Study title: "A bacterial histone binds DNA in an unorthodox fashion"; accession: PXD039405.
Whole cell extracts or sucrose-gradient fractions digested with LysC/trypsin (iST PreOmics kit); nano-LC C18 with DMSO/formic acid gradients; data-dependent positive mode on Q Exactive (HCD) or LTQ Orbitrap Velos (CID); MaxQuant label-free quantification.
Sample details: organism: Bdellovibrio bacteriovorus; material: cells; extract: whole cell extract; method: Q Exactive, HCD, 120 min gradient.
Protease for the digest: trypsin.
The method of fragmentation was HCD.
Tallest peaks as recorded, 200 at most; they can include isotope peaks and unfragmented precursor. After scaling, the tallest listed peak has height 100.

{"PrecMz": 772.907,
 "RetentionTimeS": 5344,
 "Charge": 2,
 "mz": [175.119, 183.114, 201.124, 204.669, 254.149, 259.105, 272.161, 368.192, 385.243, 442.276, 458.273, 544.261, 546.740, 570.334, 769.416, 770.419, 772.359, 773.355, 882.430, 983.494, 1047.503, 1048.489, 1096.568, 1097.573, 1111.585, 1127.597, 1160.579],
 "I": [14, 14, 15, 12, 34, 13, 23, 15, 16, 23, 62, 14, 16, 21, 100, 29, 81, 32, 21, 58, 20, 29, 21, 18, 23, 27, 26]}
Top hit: VTALLTNM(+15.99)DQPLGR (0.99)
PTMs: oxidation on M8; Elemental formula: C65H113N19O22S; Share of listed intensity explained: 39%; Bonds covered: 7 of 13; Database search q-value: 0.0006; Measured neutral mass: 1543.799 Da; Residues whose order the peaks leave open: V1-T2, T6-D9, P11-G13
Fragment assignments:
175.119,y1
183.114,b2-H2O
201.124,b2
254.149,b3-H2O
272.161,b3
385.243,b4
442.276,y4
570.334,y5
983.494,y9-CH4SO
1047.503,y9
1096.568,y10-CH4SO
1097.573,y10-CH4SO iso1
1160.579,y10